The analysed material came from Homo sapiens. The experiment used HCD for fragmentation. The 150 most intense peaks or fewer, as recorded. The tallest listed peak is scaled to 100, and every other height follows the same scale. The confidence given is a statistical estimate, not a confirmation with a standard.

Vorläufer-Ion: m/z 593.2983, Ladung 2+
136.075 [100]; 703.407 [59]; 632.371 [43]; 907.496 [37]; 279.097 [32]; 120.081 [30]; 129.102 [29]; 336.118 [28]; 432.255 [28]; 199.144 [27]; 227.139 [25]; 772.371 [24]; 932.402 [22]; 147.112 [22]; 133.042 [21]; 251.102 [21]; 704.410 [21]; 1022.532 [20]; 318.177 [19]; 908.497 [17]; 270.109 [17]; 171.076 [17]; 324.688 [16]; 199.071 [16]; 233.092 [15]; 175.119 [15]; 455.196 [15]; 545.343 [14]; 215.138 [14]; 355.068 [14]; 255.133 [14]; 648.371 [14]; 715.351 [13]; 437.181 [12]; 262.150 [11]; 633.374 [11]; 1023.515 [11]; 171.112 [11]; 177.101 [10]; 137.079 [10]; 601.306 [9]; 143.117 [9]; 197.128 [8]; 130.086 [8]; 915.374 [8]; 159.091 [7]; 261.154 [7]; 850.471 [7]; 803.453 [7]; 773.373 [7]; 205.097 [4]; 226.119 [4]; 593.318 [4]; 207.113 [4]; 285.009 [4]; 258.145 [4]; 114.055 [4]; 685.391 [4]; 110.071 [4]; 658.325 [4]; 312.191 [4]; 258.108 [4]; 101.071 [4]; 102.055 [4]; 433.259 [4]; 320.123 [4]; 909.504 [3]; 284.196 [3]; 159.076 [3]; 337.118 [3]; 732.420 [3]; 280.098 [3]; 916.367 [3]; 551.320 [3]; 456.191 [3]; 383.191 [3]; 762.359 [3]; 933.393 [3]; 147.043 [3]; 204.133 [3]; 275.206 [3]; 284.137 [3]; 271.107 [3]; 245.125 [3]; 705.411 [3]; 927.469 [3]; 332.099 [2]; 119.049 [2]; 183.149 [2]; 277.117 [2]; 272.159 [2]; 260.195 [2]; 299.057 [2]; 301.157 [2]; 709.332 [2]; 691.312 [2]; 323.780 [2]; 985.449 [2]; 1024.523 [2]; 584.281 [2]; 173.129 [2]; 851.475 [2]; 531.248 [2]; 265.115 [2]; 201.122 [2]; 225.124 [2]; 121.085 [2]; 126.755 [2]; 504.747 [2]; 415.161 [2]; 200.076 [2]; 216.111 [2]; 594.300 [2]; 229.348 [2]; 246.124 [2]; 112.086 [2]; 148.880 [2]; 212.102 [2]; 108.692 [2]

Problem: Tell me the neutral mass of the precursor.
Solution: By the relation M = (m/z − 1.00728) × 2, M is 1184.582 Da.

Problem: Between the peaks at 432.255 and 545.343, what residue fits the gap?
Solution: The interval measures 113.088 and matches leucine or isoleucine (L/I), residue mass 113.084.

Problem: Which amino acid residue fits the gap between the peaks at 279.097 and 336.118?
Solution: Spacing 57.021 -> glycine (G), residue mass 57.021.

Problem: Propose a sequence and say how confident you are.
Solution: YDGFASIGISR
Certainty: 0.99

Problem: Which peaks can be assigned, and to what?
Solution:
m/z 112.086: imm. R-NH3
m/z 120.081: imm. F
m/z 121.085: imm. F isotope
m/z 136.075: imm. Y
m/z 137.079: imm. Y isotope
m/z 143.117: internal IG-CO
m/z 159.076: internal AS
m/z 171.112: internal IG
m/z 173.129: internal SI-CO
m/z 175.119: y1+
m/z 177.101: internal GF-CO
m/z 201.122: internal SI
m/z 205.097: internal GF
m/z 245.125: y2-NH3+
m/z 251.102: a2+
m/z 258.145: internal SIG
m/z 262.150: y2+
m/z 272.159: internal ASI
m/z 279.097: b2+
m/z 280.098: b2+ isotope
m/z 284.196: internal IGI
m/z 320.123: internal DGF
m/z 336.118: b3+
m/z 337.118: b3+ isotope
m/z 432.255: y4+
m/z 433.259: y4+ isotope
m/z 545.343: y5+
m/z 632.371: y6+
m/z 633.374: y6+ isotope
m/z 685.391: y7-H2O+
m/z 703.407: y7+
m/z 704.410: y7+ isotope
m/z 705.411: y7+ 2nd isotope
m/z 850.471: y8+
m/z 851.475: y8+ isotope
m/z 907.496: y9+
m/z 908.497: y9+ isotope
m/z 909.504: y9+ 2nd isotope
m/z 1022.532: y10+

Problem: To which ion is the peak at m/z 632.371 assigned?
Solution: m/z 632.371 is y6+: the last 6 residues (SIGISR), charge 1+.

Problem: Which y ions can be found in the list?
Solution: y1, y2, y4, y5, y6, y7, y8, y9 and y10.

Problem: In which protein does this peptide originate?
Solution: EH domain-binding protein 1 (EHBP1, Q8NDI1), residues 508 to 518.